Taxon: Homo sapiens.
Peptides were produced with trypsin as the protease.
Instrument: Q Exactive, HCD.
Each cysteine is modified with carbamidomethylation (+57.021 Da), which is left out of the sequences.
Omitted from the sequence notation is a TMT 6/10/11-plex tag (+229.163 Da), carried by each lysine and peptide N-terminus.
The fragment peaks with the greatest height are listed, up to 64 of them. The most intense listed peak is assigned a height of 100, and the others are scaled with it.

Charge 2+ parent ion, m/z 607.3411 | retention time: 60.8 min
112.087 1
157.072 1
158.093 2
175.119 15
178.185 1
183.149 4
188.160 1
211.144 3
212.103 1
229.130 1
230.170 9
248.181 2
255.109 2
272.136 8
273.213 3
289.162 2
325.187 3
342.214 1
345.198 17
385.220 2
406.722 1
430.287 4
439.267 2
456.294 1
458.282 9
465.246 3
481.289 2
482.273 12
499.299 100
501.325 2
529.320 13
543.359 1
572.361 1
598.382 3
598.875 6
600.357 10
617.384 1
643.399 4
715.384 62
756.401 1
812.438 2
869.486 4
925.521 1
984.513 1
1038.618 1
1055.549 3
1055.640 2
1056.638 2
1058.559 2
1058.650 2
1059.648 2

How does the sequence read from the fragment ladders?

The precursor at m/z 607.3411 with charge 2+ has a neutral mass of 1212.668 Da.

The y-ion series, read from the C-terminus, with a start of 19.018 (water plus a proton):
y1 175.119: +156.101 = R
y2 289.162: +114.043 = N
y4 499.299: +210.137 = a gap that may be L/I + P (this step gives no order)
y ion 756.401: +257.102 = a gap that may be A + W, or C(+57.02) + P, or E + Q (this step gives no order)
y ion 869.486: +113.085 = L/I
End of the y ladder to MH+: 344.19 = D with the terminal +229.16

b series | from N-terminus | start H+ (1.007):
b1 345.198: +344.191 = D with the terminal +229.16
b2 458.282: +113.084 = L/I
b3 529.320: +71.038 = A
b4 600.357: +71.037 = A
b5 715.384: +115.027 = D
b6 812.438: +97.054 = P
b7 925.521: +113.083 = L/I
From the final b ion to the full peptide (MH+, water subtracted): 270.14 = a gap that may be N + R (this step gives no order)

Calculated mass 1212.667 Da; matched peptide DLAADPLNR. The ladders do not distinguish L from I.

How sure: 0.99
Peak assignments: 112.087: imm(R-NH3), 158.093: y1-NH3, 175.119: y1, 183.149: int. PL-CO, 211.144: int. PL, 230.170: cleaved tag, 272.136: y2-NH3, 289.162: y2, 325.187: int. PLN, 345.198: b1, 385.220: y3-NH3, 430.287: a2, 458.282: b2, 481.289: y4-H2O, 482.273: y4-NH3, 499.299: y4, 501.325: a3, 529.320: b3, 572.361: a4, 600.357: b4, 715.384: b5, 756.401: y7, 812.438: b6, 869.486: y8, 925.521: b7